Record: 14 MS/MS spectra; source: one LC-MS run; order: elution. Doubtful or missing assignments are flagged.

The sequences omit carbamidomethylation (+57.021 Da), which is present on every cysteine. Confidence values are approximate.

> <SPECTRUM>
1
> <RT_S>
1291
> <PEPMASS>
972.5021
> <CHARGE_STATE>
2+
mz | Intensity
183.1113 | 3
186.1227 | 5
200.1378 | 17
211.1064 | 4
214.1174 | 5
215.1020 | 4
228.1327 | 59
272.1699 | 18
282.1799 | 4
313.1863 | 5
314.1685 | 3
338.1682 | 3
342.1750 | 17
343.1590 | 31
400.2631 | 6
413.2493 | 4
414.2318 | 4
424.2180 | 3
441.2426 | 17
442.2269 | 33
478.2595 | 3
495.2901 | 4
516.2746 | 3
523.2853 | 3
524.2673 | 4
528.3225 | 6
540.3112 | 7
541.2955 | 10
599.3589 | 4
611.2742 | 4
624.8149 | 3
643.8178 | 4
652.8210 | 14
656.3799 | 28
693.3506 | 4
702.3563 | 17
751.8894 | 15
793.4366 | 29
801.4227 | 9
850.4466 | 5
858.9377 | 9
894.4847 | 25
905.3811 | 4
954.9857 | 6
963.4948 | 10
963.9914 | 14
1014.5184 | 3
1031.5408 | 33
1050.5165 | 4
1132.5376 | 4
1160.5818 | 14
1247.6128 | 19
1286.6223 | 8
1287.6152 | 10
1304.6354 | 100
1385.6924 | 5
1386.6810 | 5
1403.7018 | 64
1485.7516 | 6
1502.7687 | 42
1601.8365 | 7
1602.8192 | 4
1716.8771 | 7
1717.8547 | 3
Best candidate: NLN[Deamidated]VVVGSEHTHGAQKPR
Certainty: 99%
Mods: deamidation on N3
Monoisotopic mass: 1942.9973 Da
Annotated peaks: 200.1378 is a2, 211.1064 is b2-NH3, 215.1020 is internal N[Deamidated]V, 228.1327 is b2, 272.1699 is y2, 314.1685 is internal N[Deamidated]VV, 343.1590 is b3, 400.2631 is y3, 414.2318 is a4, 424.2180 is b4-H2O, 442.2269 is b4, 516.2746 is y9^2+, 523.2853 is b5-H2O, 524.2673 is b5-NH3, 528.3225 is y4, 541.2955 is b5, 599.3589 is y5, 643.8178 is y12-H2O^2+, 652.8210 is y12^2+, 656.3799 is y6, 693.3506 is y13-H2O^2+, 702.3563 is y13^2+, 751.8894 is y14^2+, 793.4366 is y7, 801.4227 is y15^2+, 858.9377 is y16^2+, 894.4847 is y8, 963.4948 is precursor-H2O^2+, 963.9914 is precursor-NH3^2+, 1014.5184 is y9-NH3, 1031.5408 is y9, 1050.5165 is b10, 1160.5818 is y10, 1247.6128 is y11, 1286.6223 is y12-H2O, 1287.6152 is y12-NH3, 1304.6354 is y12, 1385.6924 is y13-H2O, 1386.6810 is y13-NH3, 1403.7018 is y13, 1485.7516 is y14-NH3, 1502.7687 is y14, 1601.8365 is y15, 1716.8771 is y16

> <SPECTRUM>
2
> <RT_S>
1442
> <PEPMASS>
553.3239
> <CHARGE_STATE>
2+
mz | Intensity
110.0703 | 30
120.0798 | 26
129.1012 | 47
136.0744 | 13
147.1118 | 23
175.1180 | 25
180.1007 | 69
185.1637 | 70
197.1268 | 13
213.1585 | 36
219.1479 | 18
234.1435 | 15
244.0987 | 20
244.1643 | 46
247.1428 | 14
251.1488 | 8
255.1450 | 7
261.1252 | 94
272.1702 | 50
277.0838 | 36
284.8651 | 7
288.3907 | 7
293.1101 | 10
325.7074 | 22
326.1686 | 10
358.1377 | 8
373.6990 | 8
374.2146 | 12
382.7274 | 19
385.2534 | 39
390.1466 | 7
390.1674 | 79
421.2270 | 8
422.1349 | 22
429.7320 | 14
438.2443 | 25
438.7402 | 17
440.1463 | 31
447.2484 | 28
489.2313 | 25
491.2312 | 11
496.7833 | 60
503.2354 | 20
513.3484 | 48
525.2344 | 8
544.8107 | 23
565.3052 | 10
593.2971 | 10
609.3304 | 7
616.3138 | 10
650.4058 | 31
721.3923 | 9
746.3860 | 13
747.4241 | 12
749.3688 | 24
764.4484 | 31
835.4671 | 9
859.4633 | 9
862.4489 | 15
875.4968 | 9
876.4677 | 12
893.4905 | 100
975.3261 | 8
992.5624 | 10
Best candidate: IVENHKLPR
Certainty: 99%
Mods: none
Monoisotopic mass: 1104.6404 Da
Peptide ends: one end was not made by the enzyme
Annotated peaks: 110.0703 is imm H, 175.1180 is y1, 185.1637 is a2, 213.1585 is b2, 255.1450 is y2-NH3, 272.1702 is y2, 325.7074 is y5^2+, 374.2146 is y6-NH3^2+, 382.7274 is y6^2+, 385.2534 is y3, 438.2443 is y7-H2O^2+, 438.7402 is y7-NH3^2+, 447.2484 is y7^2+, 496.7833 is y8^2+, 513.3484 is y4, 544.8107 is precursor-NH3^2+, 565.3052 is a5, 593.2971 is b5, 650.4058 is y5, 721.3923 is b6, 747.4241 is y6-NH3, 764.4484 is y6, 876.4677 is y7-NH3, 893.4905 is y7, 992.5624 is y8

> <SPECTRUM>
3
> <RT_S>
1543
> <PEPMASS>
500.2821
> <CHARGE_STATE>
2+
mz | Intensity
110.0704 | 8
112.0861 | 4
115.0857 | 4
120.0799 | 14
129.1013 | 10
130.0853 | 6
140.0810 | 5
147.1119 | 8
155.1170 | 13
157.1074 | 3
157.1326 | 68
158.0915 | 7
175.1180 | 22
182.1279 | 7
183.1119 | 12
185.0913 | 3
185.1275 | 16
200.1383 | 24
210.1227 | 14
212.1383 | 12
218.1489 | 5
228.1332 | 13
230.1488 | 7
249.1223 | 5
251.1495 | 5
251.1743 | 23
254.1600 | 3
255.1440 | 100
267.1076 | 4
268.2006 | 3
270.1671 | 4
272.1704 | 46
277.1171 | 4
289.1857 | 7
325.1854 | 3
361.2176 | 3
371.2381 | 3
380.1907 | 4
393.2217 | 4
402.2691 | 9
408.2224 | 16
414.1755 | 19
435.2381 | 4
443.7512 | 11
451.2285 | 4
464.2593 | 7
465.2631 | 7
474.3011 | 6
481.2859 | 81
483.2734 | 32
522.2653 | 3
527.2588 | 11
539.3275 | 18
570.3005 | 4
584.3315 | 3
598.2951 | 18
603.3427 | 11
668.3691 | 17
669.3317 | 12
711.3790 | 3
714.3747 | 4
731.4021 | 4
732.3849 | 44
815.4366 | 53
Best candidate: AIFEHLAAK
Certainty: 99%
Mods: none
Monoisotopic mass: 998.5549 Da
Peptide ends: one end was not made by the enzyme
Annotated peaks: 110.0704 is imm H, 120.0799 is imm F, 129.1013 is y1-H2O, 130.0853 is y1-NH3, 147.1119 is y1, 157.1326 is a2, 185.1275 is b2, 200.1383 is y2-H2O, 218.1489 is y2, 270.1671 is y5^2+, 289.1857 is y3, 380.1907 is internal EHL, 393.2217 is internal HLAA, 402.2691 is y4, 408.2224 is y7^2+, 414.1755 is internal FEH, 451.2285 is internal EHLA, 527.2588 is internal IFEH, 539.3275 is y5, 570.3005 is a5, 598.2951 is b5, 668.3691 is y6, 711.3790 is b6, 815.4366 is y7

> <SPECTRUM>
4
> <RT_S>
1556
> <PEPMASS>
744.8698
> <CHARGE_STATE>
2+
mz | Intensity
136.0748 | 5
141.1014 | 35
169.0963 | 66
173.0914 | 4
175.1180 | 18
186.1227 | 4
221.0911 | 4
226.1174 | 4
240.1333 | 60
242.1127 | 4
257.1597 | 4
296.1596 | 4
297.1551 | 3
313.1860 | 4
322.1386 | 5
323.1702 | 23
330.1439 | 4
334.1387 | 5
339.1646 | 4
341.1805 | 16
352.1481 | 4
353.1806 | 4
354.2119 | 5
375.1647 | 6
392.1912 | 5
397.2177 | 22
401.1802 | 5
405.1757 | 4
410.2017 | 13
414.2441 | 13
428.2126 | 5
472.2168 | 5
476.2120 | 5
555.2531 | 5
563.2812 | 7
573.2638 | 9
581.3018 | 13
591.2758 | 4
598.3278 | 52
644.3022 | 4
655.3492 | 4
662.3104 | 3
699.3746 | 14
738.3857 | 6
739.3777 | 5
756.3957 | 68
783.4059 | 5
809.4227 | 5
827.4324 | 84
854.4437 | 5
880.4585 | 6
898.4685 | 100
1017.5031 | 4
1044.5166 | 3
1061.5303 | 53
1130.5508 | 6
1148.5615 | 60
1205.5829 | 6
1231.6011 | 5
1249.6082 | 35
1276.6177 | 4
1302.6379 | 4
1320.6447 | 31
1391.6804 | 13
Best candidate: PAATSYAAGTPSPAAR
Certainty: 99%
Mods: none
Monoisotopic mass: 1487.7369 Da
Peptide ends: one end was not made by the enzyme
Annotated peaks: 136.0748 is imm Y, 141.1014 is a2, 169.0963 is b2, 173.0914 is internal AT, 175.1180 is y1, 240.1333 is b3, 313.1860 is a4, 322.1386 is internal SYA, 323.1702 is b4-H2O, 334.1387 is internal TSY-H2O, 341.1805 is b4, 352.1481 is internal TSY, 353.1806 is internal PSPA, 397.2177 is y4-NH3, 410.2017 is b5-H2O, 414.2441 is y4, 428.2126 is b5, 563.2812 is a6, 573.2638 is b6-H2O, 581.3018 is y6-NH3, 591.2758 is b6, 598.3278 is y6, 644.3022 is b7-H2O, 662.3104 is b7, 699.3746 is y7, 738.3857 is y8-H2O, 756.3957 is y8, 809.4227 is y9-H2O, 827.4324 is y9, 880.4585 is y10-H2O, 898.4685 is y10, 1061.5303 is y11, 1130.5508 is y12-H2O, 1148.5615 is y12, 1231.6011 is y13-H2O, 1249.6082 is y13, 1302.6379 is y14-H2O, 1320.6447 is y14, 1391.6804 is y15

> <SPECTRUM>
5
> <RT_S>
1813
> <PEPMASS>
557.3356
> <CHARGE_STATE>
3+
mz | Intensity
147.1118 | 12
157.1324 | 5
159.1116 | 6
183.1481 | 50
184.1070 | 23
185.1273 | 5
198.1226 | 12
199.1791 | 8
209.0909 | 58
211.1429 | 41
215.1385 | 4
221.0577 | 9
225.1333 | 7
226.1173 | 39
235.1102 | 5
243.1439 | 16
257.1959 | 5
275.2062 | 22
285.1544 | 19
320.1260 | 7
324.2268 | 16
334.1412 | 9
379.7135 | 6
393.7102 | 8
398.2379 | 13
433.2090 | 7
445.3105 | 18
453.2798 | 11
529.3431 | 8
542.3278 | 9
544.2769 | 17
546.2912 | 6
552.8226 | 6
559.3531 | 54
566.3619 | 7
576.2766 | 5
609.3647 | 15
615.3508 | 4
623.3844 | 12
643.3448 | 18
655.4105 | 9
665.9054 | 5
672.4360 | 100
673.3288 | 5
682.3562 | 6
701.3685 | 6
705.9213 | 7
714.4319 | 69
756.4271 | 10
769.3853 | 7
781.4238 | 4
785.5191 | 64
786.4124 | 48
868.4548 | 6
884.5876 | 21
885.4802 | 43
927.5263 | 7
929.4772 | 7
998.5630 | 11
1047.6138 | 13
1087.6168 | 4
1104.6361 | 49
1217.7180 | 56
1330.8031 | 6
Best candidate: NKPILGM[Dioxidation]VIINGLKK
Certainty: 90%
Mods: dioxidation on M7
Monoisotopic mass: 1668.9960 Da
Annotated peaks: 147.1118 is y1, 183.1481 is internal PI-CO, 211.1429 is internal PI, 221.0577 is internal GM[Dioxidation], 225.1333 is b2-H2O, 226.1173 is b2-NH3, 243.1439 is b2, 257.1959 is y2-H2O, 275.2062 is y2, 285.1544 is internal ING, 320.1260 is internal GM[Dioxidation]V, 324.2268 is internal PIL, 334.1412 is internal LGM[Dioxidation], 393.7102 is b7^2+, 398.2379 is internal IING, 433.2090 is internal LGM[Dioxidation]V, 445.3105 is y4, 453.2798 is b4, 542.3278 is y5-NH3, 544.2769 is internal PILGM[Dioxidation], 552.8226 is y10^2+, 559.3531 is y5, 566.3619 is b5, 609.3647 is y11^2+, 623.3844 is b6, 643.3448 is internal PILGM[Dioxidation]V, 655.4105 is y6-NH3, 665.9054 is y12^2+, 672.4360 is y6, 705.9213 is y13-NH3^2+, 714.4319 is y13^2+, 769.3853 is b7-NH3, 785.5191 is y7, 786.4124 is b7, 868.4548 is b8-NH3, 884.5876 is y8, 885.4802 is b8, 998.5630 is b9, 1047.6138 is y9, 1087.6168 is y10-NH3, 1104.6361 is y10, 1217.7180 is y11, 1330.8031 is y12

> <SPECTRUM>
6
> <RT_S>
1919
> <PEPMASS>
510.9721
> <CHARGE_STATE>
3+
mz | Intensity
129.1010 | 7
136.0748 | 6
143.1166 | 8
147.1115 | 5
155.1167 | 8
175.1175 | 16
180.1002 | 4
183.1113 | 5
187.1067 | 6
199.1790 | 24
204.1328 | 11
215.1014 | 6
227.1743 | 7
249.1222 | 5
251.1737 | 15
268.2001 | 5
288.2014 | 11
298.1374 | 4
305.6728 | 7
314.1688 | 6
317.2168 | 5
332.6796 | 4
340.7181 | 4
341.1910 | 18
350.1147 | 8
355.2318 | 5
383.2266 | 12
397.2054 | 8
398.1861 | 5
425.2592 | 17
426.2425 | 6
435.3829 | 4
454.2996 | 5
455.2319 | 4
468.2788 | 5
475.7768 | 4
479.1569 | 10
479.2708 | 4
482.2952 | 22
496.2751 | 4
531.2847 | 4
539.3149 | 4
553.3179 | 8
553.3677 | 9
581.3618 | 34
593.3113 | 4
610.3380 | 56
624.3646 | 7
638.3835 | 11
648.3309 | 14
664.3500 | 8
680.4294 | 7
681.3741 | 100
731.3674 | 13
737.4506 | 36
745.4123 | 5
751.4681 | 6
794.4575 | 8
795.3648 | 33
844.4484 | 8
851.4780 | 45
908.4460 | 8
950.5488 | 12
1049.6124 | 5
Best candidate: [Delta:H(2)C(2)]-IKDVVVGIAGQHIR
Certainty: 90%
Mods: an acetaldehyde adduct on the N-terminus
Monoisotopic mass: 1529.9042 Da
Annotated peaks: 175.1175 is y1, 183.1113 is b3-H2O^2+, 187.1067 is internal DV-CO, 215.1014 is internal DV, 251.1737 is b2-NH3, 268.2001 is b2, 288.2014 is y2, 305.6728 is y5^2+, 314.1688 is internal DVV, 332.6796 is y6-NH3^2+, 340.7181 is b6^2+, 341.1910 is y6^2+, 355.2318 is a3, 383.2266 is b3, 425.2592 is y3, 426.2425 is y8^2+, 454.2996 is a4, 475.7768 is y9^2+, 482.2952 is b4, 553.3179 is y4, 553.3677 is a5, 581.3618 is b5, 593.3113 is y5-NH3, 610.3380 is y5, 664.3500 is y6-NH3, 680.4294 is b6, 681.3741 is y6, 737.4506 is b7, 794.4575 is y7, 851.4780 is y8, 950.5488 is y9, 1049.6124 is y10

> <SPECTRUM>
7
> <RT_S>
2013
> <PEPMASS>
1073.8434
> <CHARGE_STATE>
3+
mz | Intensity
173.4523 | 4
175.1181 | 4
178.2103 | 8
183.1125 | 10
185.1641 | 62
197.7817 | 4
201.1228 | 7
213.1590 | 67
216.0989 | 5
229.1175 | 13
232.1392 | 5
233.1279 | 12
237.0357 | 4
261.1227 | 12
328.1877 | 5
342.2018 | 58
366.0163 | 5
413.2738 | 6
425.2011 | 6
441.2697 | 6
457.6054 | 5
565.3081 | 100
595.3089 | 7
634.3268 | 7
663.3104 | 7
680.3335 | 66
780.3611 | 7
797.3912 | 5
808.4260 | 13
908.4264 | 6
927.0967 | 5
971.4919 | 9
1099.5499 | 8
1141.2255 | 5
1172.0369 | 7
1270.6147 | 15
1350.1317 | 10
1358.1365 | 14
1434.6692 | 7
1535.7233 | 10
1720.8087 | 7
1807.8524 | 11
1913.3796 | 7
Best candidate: LVEVPYLGM[Oxidation]EHQSSVTYGNQYKN[Deamidated]GYLGR
Certainty: 80%
Annotated peaks: 175.1181 is y1, 183.1125 is internal VT-H2O, 185.1641 is a2, 201.1228 is internal VT, 213.1590 is b2, 216.0989 is internal QS, 229.1175 is internal VE, 232.1392 is y2, 233.1279 is internal PY-CO, 261.1227 is internal PY, 328.1877 is internal VEV, 342.2018 is b3, 413.2738 is a4, 441.2697 is b4, 565.3081 is y5, 663.3104 is y6-NH3, 680.3335 is y6, 808.4260 is y7, 971.4919 is y8, 1099.5499 is y9, 1270.6147 is y11, 1720.8087 is y15, 1807.8524 is y16

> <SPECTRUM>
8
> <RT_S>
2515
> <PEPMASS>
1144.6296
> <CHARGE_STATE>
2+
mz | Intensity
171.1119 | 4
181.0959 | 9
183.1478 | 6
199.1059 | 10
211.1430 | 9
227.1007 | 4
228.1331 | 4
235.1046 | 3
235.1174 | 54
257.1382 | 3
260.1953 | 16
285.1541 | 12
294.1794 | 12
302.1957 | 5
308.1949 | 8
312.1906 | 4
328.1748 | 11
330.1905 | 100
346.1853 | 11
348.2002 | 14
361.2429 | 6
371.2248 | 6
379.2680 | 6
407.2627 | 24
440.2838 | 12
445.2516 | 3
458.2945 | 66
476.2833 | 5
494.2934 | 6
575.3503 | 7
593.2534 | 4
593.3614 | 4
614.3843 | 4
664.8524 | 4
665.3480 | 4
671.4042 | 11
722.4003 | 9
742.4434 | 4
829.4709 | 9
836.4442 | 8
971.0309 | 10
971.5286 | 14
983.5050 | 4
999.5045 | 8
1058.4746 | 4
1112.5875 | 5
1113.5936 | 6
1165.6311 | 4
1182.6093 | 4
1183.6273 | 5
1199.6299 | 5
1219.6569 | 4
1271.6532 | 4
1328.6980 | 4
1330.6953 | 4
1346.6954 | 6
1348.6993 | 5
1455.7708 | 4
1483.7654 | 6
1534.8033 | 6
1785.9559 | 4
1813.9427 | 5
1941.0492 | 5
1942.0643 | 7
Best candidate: unidentified

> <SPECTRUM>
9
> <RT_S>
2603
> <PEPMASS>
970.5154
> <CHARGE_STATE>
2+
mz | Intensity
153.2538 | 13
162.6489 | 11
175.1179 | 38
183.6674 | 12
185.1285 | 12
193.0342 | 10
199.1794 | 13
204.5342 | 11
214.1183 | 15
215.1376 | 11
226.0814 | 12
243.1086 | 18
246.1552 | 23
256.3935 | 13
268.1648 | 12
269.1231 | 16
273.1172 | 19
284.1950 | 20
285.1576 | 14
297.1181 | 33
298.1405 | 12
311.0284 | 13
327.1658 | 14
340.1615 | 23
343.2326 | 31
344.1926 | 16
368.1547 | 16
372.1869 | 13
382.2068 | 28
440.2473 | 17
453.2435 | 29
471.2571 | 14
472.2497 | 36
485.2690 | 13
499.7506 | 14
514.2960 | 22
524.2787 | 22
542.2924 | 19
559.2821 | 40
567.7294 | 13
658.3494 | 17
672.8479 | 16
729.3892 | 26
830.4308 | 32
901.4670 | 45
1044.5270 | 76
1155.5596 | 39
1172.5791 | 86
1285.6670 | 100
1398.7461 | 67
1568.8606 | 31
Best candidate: ASGGVGLIIQE[Methyl]ATAVSPEAR
Certainty: 90%
Mods: methylation on E11
Monoisotopic mass: 1939.0375 Da
Annotated peaks: 175.1179 is y1, 214.1183 is internal GGV, 246.1552 is y2, 273.1172 is b4, 284.1950 is internal GLI, 298.1405 is internal PEA, 344.1926 is a5, 372.1869 is b5, 472.2497 is y4, 514.2960 is a7, 524.2787 is b7-H2O, 542.2924 is b7, 559.2821 is y5, 658.3494 is y6, 729.3892 is y7, 830.4308 is y8, 901.4670 is y9, 1044.5270 is y10, 1155.5596 is y11-NH3, 1172.5791 is y11, 1285.6670 is y12, 1398.7461 is y13, 1568.8606 is y15

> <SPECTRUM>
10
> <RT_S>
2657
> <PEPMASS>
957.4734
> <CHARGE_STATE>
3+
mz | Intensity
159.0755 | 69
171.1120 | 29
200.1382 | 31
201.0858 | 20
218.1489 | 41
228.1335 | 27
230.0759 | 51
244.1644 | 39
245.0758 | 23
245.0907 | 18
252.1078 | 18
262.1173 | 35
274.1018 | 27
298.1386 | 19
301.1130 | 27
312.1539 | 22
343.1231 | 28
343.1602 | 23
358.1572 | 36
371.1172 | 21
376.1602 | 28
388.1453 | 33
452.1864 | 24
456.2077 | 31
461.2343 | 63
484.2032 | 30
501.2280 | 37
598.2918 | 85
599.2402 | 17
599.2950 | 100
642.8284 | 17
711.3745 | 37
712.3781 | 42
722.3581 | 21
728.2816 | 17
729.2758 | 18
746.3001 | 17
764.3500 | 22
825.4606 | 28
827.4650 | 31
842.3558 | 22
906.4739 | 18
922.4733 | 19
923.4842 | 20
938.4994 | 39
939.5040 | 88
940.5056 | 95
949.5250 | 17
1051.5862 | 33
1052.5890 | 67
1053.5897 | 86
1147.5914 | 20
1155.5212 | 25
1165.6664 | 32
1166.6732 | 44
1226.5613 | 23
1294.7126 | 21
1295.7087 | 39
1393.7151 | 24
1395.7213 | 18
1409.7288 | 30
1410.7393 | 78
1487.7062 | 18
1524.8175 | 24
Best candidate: GIAEDLSKLGYHVFIADIYGEGNYPK picked at isotope +1
Certainty: 65%
Annotated peaks: 171.1120 is b2, 244.1644 is y2, 599.2950 is b6, 642.8284 is b12^2+, 764.3500 is y7, 906.4739 is b17-H2O^2+, 1147.5914 is b11, 1155.5212 is y10, 1226.5613 is y11

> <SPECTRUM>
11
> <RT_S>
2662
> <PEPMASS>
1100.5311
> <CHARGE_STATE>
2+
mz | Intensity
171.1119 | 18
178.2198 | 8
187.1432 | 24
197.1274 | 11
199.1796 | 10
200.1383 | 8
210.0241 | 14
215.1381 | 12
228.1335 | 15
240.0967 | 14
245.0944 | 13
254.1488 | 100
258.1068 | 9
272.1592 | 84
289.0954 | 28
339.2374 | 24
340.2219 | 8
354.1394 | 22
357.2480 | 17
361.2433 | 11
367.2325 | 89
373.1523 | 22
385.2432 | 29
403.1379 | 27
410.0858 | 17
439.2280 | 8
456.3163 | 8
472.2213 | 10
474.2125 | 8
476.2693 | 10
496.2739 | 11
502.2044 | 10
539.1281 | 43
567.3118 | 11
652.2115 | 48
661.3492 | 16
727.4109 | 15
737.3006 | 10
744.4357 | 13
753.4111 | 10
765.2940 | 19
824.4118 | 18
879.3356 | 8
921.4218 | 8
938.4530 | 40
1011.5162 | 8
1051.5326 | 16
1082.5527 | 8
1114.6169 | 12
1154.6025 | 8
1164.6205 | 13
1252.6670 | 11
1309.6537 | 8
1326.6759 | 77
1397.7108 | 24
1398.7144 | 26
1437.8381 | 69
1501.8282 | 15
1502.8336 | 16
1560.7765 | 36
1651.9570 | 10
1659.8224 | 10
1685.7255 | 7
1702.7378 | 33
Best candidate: [Carbamyl]-MNNVAM[Oxidation]DIVVDSVSVATTFK
Certainty: 40%
Annotated peaks: 289.0954 is b2, 403.1379 is b3, 474.2125 is a4, 496.2739 is y4, 502.2044 is b4, 567.3118 is y5, 753.4111 is y7, 1252.6670 is y12

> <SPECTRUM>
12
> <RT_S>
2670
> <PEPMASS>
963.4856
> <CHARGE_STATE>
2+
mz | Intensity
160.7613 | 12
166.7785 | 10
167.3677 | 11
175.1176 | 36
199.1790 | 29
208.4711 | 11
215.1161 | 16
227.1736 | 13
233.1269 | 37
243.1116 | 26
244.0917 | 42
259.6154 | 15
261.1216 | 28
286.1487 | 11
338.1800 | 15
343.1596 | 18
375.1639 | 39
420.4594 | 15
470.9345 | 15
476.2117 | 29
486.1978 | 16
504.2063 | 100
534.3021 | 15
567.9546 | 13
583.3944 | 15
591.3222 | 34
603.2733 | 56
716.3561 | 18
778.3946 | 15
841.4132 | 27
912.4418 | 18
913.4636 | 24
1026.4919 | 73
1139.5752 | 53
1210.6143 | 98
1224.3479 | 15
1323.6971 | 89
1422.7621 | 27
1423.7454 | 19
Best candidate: [Acetyl]-AFNEVIALNASYGPVYR
Certainty: 85%
Mods: acetylation on the N-terminus
Monoisotopic mass: 1924.9683 Da
Annotated peaks: 175.1176 is y1, 233.1269 is a2, 243.1116 is b2-H2O, 244.0917 is internal NE, 261.1216 is b2, 338.1800 is y2, 343.1596 is internal NEV, 375.1639 is b3, 476.2117 is a4, 486.1978 is b4-H2O, 504.2063 is b4, 534.3021 is y4, 591.3222 is y5, 603.2733 is b5, 716.3561 is b6, 841.4132 is y7, 1026.4919 is y9, 1139.5752 is y10, 1210.6143 is y11, 1323.6971 is y12, 1422.7621 is y13

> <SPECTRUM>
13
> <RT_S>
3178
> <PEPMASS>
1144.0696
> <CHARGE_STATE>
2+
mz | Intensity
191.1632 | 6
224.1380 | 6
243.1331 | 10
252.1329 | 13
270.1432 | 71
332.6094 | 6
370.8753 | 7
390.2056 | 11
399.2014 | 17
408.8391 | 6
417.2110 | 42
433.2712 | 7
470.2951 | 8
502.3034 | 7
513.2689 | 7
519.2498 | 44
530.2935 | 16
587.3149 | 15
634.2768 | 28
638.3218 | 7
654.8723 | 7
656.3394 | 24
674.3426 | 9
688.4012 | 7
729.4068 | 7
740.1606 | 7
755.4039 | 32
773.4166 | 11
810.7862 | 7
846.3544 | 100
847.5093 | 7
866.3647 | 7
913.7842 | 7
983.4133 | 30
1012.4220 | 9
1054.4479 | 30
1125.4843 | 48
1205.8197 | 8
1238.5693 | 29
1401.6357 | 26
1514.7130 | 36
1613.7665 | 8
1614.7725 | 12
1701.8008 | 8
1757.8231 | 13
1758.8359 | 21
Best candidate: [Acetyl]-LNFLGSVLYLAAHPDDENTR
Certainty: 85%
Mods: acetylation on the N-terminus
Monoisotopic mass: 2286.1281 Da
Annotated peaks: 252.1329 is b2-H2O, 270.1432 is b2, 390.2056 is y3, 399.2014 is b3-H2O, 417.2110 is b3, 513.2689 is b4-NH3, 519.2498 is y4, 530.2935 is b4, 587.3149 is b5, 634.2768 is y5, 656.3394 is b6-H2O, 674.3426 is b6, 755.4039 is b7-H2O, 773.4166 is b7, 846.3544 is y7, 983.4133 is y8, 1054.4479 is y9, 1125.4843 is y10, 1238.5693 is y11, 1401.6357 is y12, 1514.7130 is y13, 1613.7665 is y14, 1614.7725 is y14 isotope, 1757.8231 is y16, 1758.8359 is y16 isotope

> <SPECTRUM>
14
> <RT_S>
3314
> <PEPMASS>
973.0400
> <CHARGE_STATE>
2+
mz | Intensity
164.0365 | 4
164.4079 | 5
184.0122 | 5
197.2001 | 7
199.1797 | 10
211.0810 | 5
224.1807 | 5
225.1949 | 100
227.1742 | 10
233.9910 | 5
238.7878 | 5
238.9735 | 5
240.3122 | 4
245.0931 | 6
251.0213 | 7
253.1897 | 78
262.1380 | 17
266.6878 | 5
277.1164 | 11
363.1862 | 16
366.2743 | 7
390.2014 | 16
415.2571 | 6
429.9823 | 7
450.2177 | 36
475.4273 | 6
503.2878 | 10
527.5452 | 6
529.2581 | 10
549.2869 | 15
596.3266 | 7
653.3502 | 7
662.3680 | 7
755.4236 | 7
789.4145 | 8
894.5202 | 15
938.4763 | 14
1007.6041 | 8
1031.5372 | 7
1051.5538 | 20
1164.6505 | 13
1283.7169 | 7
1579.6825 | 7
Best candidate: [Delta:H(2)C(2)]-ILLDDGKLIFEIVSTDK
Certainty: 85%
Mods: an acetaldehyde adduct on the N-terminus
Monoisotopic mass: 1944.0819 Da
Annotated peaks: 199.1797 is internal LL-CO, 225.1949 is a2, 227.1742 is internal LL, 253.1897 is b2, 262.1380 is y2, 277.1164 is internal FE, 363.1862 is y3, 366.2743 is b3, 390.2014 is internal IFE, 450.2177 is y4, 549.2869 is y5, 596.3266 is b5, 653.3502 is b6, 662.3680 is y6, 894.5202 is b8, 938.4763 is y8, 1007.6041 is b9, 1051.5538 is y9, 1164.6505 is y10, 1283.7169 is b11

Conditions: Origin (species): Flavobacterium johnsoniae UW101. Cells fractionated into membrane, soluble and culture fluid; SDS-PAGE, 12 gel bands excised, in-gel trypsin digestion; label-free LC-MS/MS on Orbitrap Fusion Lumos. Sample details: strain: UW101; material: soluble fraction; extract: SDS-PAGE gel bands, trypsin digest. Digestion protease: trypsin. Acquired on Orbitrap Fusion Lumos.